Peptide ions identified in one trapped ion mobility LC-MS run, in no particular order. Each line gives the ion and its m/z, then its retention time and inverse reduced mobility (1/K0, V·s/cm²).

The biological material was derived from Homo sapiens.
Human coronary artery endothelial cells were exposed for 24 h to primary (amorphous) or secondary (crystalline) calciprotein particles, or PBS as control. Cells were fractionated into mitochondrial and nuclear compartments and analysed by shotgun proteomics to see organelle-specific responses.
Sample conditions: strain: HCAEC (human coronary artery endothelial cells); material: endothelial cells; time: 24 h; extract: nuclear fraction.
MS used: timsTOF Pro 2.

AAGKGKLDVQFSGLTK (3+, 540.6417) RT 18.6 min; 1/K0 = 0.812
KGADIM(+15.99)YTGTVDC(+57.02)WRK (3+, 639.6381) RT 17.6 min; 1/K0 = 0.910
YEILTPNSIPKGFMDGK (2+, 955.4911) RT 38.3 min; 1/K0 = 1.160
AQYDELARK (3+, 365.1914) RT 9.2 min; 1/K0 = 0.685
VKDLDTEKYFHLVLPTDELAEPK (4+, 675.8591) RT 41.4 min; 1/K0 = 0.931
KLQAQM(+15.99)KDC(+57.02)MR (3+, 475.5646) RT 7.0 min; 1/K0 = 0.798
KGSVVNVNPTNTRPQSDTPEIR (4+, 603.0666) RT 17.2 min; 1/K0 = 0.916
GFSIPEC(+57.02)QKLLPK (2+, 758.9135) RT 30.0 min; 1/K0 = 1.111
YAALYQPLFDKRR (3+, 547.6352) RT 23.8 min; 1/K0 = 0.810
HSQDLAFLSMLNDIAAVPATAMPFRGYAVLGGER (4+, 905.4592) RT 52.9 min; 1/K0 = 0.918
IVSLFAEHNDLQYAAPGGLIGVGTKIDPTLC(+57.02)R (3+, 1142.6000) RT 46.4 min; 1/K0 = 1.342
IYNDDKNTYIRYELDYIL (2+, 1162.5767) RT 45.4 min; 1/K0 = 1.292
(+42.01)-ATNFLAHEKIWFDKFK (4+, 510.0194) RT 43.2 min; 1/K0 = 0.794
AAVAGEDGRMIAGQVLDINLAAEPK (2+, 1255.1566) RT 41.7 min; 1/K0 = 1.360
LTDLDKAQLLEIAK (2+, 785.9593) RT 32.9 min; 1/K0 = 1.075
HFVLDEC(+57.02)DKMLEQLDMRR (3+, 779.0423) RT 35.2 min; 1/K0 = 0.993
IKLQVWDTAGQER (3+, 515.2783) RT 24.8 min; 1/K0 = 0.782
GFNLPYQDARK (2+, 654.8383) RT 19.4 min; 1/K0 = 0.951
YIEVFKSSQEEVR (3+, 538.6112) RT 20.1 min; 1/K0 = 0.822
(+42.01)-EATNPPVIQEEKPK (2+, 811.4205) RT 17.5 min; 1/K0 = 1.050
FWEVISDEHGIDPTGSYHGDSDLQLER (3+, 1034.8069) RT 39.3 min; 1/K0 = 1.076
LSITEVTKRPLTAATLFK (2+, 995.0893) RT 37.7 min; 1/K0 = 1.219
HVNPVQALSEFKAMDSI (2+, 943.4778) RT 43.7 min; 1/K0 = 1.144
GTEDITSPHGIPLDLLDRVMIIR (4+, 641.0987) RT 50.3 min; 1/K0 = 0.949
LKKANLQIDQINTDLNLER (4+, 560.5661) RT 29.4 min; 1/K0 = 0.804
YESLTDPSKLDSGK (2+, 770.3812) RT 17.0 min; 1/K0 = 1.017
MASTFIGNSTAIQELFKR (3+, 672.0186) RT 43.4 min; 1/K0 = 0.936
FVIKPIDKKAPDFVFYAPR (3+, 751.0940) RT 35.2 min; 1/K0 = 0.969
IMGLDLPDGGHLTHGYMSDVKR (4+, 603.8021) RT 32.4 min; 1/K0 = 0.882
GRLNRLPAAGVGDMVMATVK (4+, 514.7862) RT 31.7 min; 1/K0 = 0.842
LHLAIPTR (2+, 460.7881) RT 19.9 min; 1/K0 = 0.815
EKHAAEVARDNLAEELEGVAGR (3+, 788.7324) RT 26.9 min; 1/K0 = 0.932
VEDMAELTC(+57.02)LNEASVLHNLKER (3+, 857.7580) RT 38.4 min; 1/K0 = 1.018
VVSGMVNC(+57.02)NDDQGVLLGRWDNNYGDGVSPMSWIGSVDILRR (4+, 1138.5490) RT 51.1 min; 1/K0 = 1.157
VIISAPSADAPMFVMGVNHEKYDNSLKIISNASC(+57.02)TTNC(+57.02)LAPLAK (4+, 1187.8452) RT 45.9 min; 1/K0 = 1.213
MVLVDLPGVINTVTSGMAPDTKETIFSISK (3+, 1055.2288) RT 52.4 min; 1/K0 = 1.091
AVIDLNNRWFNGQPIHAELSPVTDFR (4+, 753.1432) RT 44.9 min; 1/K0 = 1.013
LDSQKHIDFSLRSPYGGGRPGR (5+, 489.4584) RT 19.1 min; 1/K0 = 0.854
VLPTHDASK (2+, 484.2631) RT 7.3 min; 1/K0 = 0.839
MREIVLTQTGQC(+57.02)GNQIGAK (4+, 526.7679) RT 16.9 min; 1/K0 = 0.860
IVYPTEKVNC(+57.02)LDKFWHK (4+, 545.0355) RT 29.6 min; 1/K0 = 0.788
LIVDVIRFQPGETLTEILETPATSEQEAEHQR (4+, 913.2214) RT 50.8 min; 1/K0 = 1.007
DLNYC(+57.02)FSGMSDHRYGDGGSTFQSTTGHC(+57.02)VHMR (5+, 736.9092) RT 25.7 min; 1/K0 = 0.944
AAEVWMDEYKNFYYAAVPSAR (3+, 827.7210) RT 44.1 min; 1/K0 = 1.043
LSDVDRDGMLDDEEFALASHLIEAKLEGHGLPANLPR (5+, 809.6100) RT 48.7 min; 1/K0 = 1.038
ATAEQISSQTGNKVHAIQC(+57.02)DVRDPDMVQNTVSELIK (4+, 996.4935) RT 38.8 min; 1/K0 = 1.086
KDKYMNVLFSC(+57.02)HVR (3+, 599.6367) RT 19.7 min; 1/K0 = 0.869
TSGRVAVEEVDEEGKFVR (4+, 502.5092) RT 18.9 min; 1/K0 = 0.817
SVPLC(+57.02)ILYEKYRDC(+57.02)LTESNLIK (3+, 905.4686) RT 44.9 min; 1/K0 = 1.052
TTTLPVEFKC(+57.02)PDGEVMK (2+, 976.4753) RT 30.8 min; 1/K0 = 1.176
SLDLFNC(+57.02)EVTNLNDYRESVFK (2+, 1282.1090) RT 46.6 min; 1/K0 = 1.329
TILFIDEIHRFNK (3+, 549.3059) RT 35.2 min; 1/K0 = 0.796